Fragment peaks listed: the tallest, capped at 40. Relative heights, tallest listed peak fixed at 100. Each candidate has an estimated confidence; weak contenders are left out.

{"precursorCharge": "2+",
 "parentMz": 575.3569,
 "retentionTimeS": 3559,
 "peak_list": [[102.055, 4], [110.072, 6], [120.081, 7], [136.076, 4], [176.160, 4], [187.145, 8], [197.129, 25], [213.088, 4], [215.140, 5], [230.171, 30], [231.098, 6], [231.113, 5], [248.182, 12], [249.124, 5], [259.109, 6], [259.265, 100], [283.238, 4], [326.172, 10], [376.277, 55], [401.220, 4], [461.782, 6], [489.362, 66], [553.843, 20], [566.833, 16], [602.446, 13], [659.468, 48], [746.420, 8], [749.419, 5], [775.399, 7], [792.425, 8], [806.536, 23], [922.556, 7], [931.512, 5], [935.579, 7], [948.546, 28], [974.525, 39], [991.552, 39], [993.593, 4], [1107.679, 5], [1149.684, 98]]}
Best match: LTEFGIIK[TMT6plex]
Estimated probability: 99%
Other contenders: -
Mass error: -1.4 ppm | Explained intensity: 40% | Backbone bonds with an ion: 6 of 7 | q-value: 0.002 | From protein: Acetate kinase (ackA, P37877) | Species: Bacillus subtilis
Annotation:
y1	376.277
y2	489.362
y3	602.446
y4	659.468
y5	806.536
y6	935.579
b2	215.140
b2-H2O	197.129
b3-H2O	326.172
a2	187.145
Imm-E	102.055
Imm-F	120.081
tag ion	230.171

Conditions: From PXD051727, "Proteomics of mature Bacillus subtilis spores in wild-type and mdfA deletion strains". The origin of the sample is Bacillus subtilis PY79. Recorded for this sample: strain: PY79; material: mature spores; extract: high pH reversed-phase peptide fraction; fraction: 4. The proteins had been digested by trypsin. MS/MS acquired on Orbitrap Fusion.